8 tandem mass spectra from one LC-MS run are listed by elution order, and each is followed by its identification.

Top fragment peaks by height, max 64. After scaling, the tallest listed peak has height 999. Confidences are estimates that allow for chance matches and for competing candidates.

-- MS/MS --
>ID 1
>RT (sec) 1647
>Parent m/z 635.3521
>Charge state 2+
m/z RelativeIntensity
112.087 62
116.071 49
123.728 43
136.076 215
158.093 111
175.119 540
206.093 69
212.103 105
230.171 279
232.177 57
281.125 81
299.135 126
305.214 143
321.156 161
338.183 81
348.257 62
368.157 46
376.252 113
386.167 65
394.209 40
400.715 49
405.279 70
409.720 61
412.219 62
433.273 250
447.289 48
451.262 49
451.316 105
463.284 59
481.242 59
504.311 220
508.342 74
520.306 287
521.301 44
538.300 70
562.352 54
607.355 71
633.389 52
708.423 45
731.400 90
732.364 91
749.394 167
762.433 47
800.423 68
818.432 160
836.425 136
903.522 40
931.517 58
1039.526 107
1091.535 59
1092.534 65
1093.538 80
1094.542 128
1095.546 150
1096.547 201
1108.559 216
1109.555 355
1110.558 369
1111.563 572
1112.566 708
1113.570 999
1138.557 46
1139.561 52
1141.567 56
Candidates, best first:
  (tmtpro)-QSPNSLYR with an M+1 precursor [99%]
Identified fragments:
112.087,R-NH3 immonium
136.076,Y immonium
158.093,y1-NH3
175.119,y1
281.125,internal SPN-H2O
299.135,internal SPN
305.214,intact tag
321.156,y2-NH3
338.183,y2
386.167,internal SPNS
405.279,a1
412.219,internal PNSL
433.273,b1
451.262,y3
520.306,b2
538.300,y4
731.400,b4
732.364,y6-NH3
749.394,y6
800.423,b5-H2O
818.432,b5
836.425,y7
903.522,a6
931.517,b6

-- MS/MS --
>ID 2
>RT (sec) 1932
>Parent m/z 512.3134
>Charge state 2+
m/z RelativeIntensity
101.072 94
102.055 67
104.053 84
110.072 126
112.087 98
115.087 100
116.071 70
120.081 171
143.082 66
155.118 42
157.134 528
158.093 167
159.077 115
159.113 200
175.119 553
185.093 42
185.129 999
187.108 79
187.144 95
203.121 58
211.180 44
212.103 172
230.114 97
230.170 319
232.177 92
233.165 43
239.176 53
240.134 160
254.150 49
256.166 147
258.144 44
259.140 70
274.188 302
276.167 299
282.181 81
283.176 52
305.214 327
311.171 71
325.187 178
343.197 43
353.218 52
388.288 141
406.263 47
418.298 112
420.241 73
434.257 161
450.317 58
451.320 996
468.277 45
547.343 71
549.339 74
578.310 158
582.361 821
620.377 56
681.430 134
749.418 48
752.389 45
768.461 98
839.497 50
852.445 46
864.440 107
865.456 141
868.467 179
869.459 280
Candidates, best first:
  LAASVMK(tmtpro) [98%]
Identified fragments:
104.053,M immonium
157.134,a2
185.129,b2
212.103,internal AAS-H2O
230.114,internal AAS
240.134,internal ASV-H2O
256.166,b3
258.144,internal ASV
305.214,intact tag
325.187,b4-H2O
343.197,b4
451.320,y1
582.361,y2
681.430,y3
768.461,y4
839.497,y5

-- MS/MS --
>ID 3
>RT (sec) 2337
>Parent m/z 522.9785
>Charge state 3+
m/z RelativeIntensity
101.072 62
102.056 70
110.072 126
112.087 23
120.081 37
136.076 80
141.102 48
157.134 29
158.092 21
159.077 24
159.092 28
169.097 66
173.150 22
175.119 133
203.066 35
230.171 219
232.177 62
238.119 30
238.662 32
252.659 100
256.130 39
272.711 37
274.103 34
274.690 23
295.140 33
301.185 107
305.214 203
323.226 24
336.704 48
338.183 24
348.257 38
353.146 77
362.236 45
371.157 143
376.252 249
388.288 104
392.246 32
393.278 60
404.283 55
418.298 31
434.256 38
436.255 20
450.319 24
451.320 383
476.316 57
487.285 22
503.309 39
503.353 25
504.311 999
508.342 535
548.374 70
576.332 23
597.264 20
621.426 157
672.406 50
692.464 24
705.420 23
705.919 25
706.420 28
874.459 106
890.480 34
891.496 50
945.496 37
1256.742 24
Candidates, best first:
  (tmtpro)-AQPASDALGK(tmtpro) with an M+1 precursor [99%]
Identified fragments:
101.072,Q immonium
141.102,internal PA-CO
159.077,internal AS
169.097,internal PA
203.066,internal SD
238.119,internal PAS-H2O
256.130,internal PAS
274.103,internal ASD
305.214,intact tag
348.257,a1
371.157,internal PASD
376.252,b1
451.320,y1
476.316,a2
487.285,b2-NH3
504.311,b2
508.342,y2
621.426,y3
672.406,b4
692.464,y4
874.459,b6
945.496,b7

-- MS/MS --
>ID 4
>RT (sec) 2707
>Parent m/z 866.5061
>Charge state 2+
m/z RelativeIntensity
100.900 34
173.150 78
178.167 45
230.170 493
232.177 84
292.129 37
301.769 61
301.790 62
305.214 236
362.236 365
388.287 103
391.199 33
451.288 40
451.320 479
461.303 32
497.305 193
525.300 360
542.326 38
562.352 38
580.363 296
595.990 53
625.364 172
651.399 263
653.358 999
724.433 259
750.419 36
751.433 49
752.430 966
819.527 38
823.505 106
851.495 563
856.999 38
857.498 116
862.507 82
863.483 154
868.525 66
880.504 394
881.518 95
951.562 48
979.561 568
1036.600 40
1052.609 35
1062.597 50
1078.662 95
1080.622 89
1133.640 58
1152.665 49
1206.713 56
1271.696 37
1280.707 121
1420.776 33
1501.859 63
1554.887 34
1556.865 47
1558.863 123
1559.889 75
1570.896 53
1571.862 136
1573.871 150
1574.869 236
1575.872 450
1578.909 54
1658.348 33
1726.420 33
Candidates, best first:
  (tmtpro)-GYQVVQTAEK(tmtpro) with an M+1 precursor [99%]
Identified fragments:
292.129,internal YQ
305.214,intact tag
362.236,b1
391.199,internal YQV
451.320,y1
497.305,a2
525.300,b2
562.352,y2-H2O
580.363,y2
625.364,a3
651.399,y3
653.358,b3
724.433,a4
752.430,b4
823.505,a5
851.495,b5
856.999,precursor-H2O^2+
857.498,precursor-H2O^2+ isotope
863.483,y5-NH3
880.504,y5
951.562,a6
979.561,b6
1062.597,b7-H2O
1133.640,b8-H2O
1206.713,y8

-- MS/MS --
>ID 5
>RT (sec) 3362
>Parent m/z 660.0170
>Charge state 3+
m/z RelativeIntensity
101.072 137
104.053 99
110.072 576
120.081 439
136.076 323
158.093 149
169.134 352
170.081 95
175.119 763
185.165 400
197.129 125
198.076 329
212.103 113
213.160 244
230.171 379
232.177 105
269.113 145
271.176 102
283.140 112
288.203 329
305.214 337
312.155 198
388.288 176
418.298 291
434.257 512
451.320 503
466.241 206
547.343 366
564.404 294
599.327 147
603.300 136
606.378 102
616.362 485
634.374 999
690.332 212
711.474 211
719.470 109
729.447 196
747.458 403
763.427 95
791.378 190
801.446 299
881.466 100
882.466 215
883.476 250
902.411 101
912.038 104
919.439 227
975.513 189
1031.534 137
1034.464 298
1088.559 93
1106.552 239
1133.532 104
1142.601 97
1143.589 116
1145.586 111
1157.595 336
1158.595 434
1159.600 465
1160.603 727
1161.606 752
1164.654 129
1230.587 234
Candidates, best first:
  (tmtpro)-ELSIPVDQTSHSFGR with an M+1 precursor [99%]
Identified fragments:
101.072,Q immonium
110.072,H immonium
120.081,F immonium
158.093,y1-NH3
175.119,y1
305.214,intact tag
312.155,internal PVD
434.257,b1
466.241,y4
547.343,b2
603.300,y5
606.378,a3
616.362,b3-H2O
634.374,b3
690.332,y6
729.447,b4-H2O
747.458,b4
791.378,y7
902.411,y8-NH3
919.439,y8
1034.464,y9
1133.532,y10
1230.587,y11

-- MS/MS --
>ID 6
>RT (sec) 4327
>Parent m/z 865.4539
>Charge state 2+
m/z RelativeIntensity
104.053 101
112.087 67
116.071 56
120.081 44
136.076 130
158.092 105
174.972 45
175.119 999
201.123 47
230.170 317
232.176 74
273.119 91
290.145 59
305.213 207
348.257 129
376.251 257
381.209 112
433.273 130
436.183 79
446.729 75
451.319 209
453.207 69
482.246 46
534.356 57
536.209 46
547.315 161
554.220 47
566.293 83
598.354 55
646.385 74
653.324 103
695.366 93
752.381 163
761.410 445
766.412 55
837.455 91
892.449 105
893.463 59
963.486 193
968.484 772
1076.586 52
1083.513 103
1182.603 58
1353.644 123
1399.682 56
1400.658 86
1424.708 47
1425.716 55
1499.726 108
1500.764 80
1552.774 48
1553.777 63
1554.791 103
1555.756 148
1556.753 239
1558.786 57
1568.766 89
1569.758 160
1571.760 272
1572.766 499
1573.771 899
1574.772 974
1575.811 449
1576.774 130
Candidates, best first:
  (tmtpro)-AGNVDMALSLYDR with an M+1 precursor [99%]
Identified fragments:
104.053,M immonium
112.087,R-NH3 immonium
136.076,Y immonium
158.092,y1-NH3
175.119,y1
201.123,internal LS
273.119,y2-NH3
290.145,y2
305.213,intact tag
348.257,a1
376.251,b1
433.273,b2
436.183,y3-NH3
453.207,y3
547.315,b3
566.293,y4
646.385,b4
653.324,y5
761.410,b5
766.412,y6
892.449,b6
963.486,b7
968.484,y8
1083.513,y9
1353.644,y12
1554.791,b12

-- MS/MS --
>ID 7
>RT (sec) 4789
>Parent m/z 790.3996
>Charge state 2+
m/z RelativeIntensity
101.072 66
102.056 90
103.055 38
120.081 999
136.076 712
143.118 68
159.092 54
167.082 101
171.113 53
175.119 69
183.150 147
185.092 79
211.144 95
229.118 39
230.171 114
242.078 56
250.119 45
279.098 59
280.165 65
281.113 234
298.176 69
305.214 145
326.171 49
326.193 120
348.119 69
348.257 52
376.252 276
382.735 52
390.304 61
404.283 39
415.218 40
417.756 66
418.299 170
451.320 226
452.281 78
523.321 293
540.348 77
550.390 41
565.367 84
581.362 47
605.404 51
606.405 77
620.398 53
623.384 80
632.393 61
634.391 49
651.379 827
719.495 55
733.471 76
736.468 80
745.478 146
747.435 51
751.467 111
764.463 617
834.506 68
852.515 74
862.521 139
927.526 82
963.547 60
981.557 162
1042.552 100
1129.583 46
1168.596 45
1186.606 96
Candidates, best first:
  (tmtpro)-AFQLYDSGIFD [99%]
Identified fragments:
101.072,Q immonium
120.081,F immonium
136.076,Y immonium
143.118,internal GI-CO
171.113,internal GI
279.098,internal YD
281.113,y2
305.214,intact tag
348.257,a1
376.252,b1
523.321,b2
623.384,a3
651.379,b3
736.468,a4
747.435,b4-NH3
764.463,b4
927.526,b5
1042.552,b6
1129.583,b7
1168.596,b8-H2O
1186.606,b8

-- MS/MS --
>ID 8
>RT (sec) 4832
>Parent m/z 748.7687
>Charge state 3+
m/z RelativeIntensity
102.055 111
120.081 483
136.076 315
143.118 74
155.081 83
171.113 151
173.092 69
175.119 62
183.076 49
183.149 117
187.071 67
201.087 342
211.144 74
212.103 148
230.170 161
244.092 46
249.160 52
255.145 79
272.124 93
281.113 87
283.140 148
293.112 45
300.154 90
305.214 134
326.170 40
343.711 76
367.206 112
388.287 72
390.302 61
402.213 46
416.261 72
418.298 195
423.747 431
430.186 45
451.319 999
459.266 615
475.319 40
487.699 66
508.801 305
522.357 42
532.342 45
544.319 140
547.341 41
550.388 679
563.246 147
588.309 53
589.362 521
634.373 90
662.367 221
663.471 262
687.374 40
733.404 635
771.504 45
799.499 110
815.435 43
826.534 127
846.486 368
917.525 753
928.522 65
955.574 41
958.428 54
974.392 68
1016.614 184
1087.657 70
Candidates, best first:
  (tmtpro)-LEDALAVAEAEYLVK(tmtpro) with an M+2 precursor [99%]
Identified fragments:
102.055,E immonium
136.076,Y immonium
143.118,internal AV-CO
171.113,internal AV
173.092,internal AE-CO
183.076,internal AE-H2O
187.071,internal DA
201.087,internal AE
272.124,internal AEA
293.112,internal EY
300.154,internal DAL
305.214,intact tag
390.302,a1
418.298,b1
451.319,y1
547.341,b2
550.388,y2
634.373,a3
662.367,b3
663.471,y3
733.404,b4
826.534,y4
846.486,b5
917.525,b6
955.574,y5

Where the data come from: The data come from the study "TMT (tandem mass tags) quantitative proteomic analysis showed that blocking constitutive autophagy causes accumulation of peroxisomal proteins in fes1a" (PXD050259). Source organism: Arabidopsis thaliana. Recorded for this sample: material: seedlings; medium: MS solid medium. Enzyme: trypsin. Measured on Q Exactive HF (HCD).